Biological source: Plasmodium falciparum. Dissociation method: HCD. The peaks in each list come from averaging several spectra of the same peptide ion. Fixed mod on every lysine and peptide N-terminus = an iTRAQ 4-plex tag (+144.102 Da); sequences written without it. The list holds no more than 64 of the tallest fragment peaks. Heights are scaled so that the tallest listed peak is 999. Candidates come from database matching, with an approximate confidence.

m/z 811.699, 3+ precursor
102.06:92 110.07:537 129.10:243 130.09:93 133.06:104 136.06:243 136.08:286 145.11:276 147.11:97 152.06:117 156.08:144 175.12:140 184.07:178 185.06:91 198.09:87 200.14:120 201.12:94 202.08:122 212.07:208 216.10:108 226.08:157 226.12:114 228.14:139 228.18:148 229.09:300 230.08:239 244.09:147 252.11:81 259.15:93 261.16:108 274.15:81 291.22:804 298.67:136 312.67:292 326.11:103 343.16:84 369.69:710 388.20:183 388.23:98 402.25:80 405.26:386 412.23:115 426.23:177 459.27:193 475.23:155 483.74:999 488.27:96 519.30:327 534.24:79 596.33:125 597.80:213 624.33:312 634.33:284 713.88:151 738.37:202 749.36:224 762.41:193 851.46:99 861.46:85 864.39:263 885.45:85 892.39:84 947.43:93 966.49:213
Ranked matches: {"ENVHNLDIDNNM(+15.99)DDDNNK": "99%"}
Chemical formula: C91[13C]6H153N29[15N]2O40S
Theoretical neutral mass: 2432.0754 Da
Cleavages seen: 13 of 17
Order taken from the database: V3-H4, I8-D9, N10-M12
Interpreted peaks:
102.06 92 imm E
110.07 537 imm H
129.10 243 ?
130.09 93 ?
133.06 104 ?
136.06 243 ?
136.08 286 ?
145.11 276 cleaved tag
147.11 97 ?
152.06 117 ?
156.08 144 ?
175.12 140 ?
184.07 178 ?
185.06 91 ?
198.09 87 ?
200.14 120 NL-CO internal
201.12 94 ?
202.08 122 DN-CO internal
212.07 208 ?
216.10 108 ?
226.08 157 ?
226.12 114 ?
228.14 139 NL internal
228.18 148 ?
229.09 300 NN internal
230.08 239 DN internal
244.09 147 ?
252.11 81 HN internal
259.15 93 ?
261.16 108 ?
274.15 81 b1
291.22 804 y1
298.67 136 ?
312.67 292 b4 2+
326.11 103 ?
343.16 84 NLD internal
369.69 710 b5 2+
388.20 183 b2
388.23 98 y2-NH3
402.25 80 ?
405.26 386 y2
412.23 115 ?
426.23 177 b6 2+
459.27 193 a3
475.23 155 b7-NH3 2+
483.74 999 b7 2+
488.27 96 ?
519.30 327 y3
534.24 79 ?
596.33 125 a4
597.80 213 b9 2+
624.33 312 b4
634.33 284 y4
713.88 151 ?
738.37 202 b5
749.36 224 y5
762.41 193 ?
851.46 99 b6
861.46 85 ?
864.39 263 y6
885.45 85 ?
892.39 84 ?
947.43 93 y7-CH4SO
966.49 213 b7